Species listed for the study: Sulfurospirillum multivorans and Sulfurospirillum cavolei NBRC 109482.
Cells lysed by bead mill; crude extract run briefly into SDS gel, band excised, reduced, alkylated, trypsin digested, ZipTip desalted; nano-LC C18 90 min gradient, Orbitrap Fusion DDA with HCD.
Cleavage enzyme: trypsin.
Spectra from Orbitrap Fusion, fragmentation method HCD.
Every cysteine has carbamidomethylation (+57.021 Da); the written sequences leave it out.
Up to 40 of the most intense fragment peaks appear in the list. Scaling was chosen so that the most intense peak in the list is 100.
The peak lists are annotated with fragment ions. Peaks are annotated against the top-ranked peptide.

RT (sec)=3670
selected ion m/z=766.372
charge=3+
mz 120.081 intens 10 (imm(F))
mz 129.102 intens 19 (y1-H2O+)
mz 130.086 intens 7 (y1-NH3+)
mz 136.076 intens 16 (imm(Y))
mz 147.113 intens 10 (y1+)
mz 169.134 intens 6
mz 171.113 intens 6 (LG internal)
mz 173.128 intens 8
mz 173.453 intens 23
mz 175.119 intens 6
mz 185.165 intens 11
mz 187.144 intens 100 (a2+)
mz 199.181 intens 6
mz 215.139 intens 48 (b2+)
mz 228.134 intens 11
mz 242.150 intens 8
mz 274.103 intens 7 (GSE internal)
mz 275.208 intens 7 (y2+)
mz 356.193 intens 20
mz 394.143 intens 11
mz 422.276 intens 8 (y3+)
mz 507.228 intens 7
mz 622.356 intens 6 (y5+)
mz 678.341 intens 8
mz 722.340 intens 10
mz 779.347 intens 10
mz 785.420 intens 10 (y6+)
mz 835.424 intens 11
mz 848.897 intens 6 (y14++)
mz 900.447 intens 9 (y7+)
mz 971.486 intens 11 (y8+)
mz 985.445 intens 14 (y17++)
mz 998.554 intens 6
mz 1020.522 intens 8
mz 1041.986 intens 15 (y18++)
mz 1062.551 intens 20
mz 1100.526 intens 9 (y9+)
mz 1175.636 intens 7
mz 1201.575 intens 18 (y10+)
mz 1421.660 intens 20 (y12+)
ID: TLLGSEFQGYTEADYAEFKK (prob. 99%)
Modified residues: none
Explained intensity: 64%
Organism: Sulfurospirillum multivorans
Measured neutral mass: 2296.094 Da
Order not shown by the fragments: T1-L2, G4-E6, F7-Q8, G9-Y10, A16-E17